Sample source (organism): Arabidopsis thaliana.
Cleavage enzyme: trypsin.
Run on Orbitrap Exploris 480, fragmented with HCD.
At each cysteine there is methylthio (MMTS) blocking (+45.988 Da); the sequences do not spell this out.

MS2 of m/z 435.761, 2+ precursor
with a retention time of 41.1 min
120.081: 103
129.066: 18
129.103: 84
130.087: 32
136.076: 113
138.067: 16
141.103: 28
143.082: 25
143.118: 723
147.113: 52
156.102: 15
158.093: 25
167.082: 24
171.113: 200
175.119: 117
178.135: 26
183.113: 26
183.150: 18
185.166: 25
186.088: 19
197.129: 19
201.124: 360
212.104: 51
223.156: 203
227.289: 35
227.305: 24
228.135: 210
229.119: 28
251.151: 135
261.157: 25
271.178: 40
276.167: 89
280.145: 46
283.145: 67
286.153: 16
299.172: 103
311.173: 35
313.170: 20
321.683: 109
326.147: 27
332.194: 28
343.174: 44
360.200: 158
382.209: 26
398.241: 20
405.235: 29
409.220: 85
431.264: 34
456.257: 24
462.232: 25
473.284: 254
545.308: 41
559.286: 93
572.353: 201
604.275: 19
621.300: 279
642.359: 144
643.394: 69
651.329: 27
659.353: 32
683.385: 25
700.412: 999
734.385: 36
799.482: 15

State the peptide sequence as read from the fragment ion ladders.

Precursor (2+) at m/z 435.761: neutral mass 869.507 Da.

y series, C-terminal end first, starting from the mass of water plus a proton (19.018):
y1 175.119: +156.101 = R
y3 360.200: +185.081 = possibly A + N, or G + Q
y4 473.284: +113.084 = L/I
y5 572.353: +99.069 = V
y6 643.394: +71.041 = A
y7 700.412: +57.018 = G
y8 799.482: +99.070 = V
Intact peptide (MH+) less the final y ion: 71.03 = A

In the b series, reading runs from the N-terminus and begins at a proton (1.007):
b2 171.113: +170.106 = possibly A + V, or G + L/I
b3 228.135: +57.022 = G
b4 299.172: +71.037 = A
b5 398.241: +99.069 = V

Reading, N- to C-terminus: AVGAVL<gap 185.081>R (unresolved stretches are given as masses). Mass does not tell L from I, so L stands for either.

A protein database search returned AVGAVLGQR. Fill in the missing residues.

Gap 185.081 -> GQ (185.080)
The whole peptide comes to 869.508 Da, against 869.507 measured.

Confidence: almost certain, 99%
Fragment assignments:
mz,ion
175.12,y1
360.20,y3
473.28,y4
572.35,y5
643.39,y6
700.41,y7
799.48,y8
171.11,b2
228.14,b3
299.17,b4
398.24,b5
158.09,y1-17
286.15,y2-17
343.17,y3-17
456.26,y4-17
683.39,y7-17
143.12,a2
271.18,a4
129.07,internal GA
186.09,internal GQ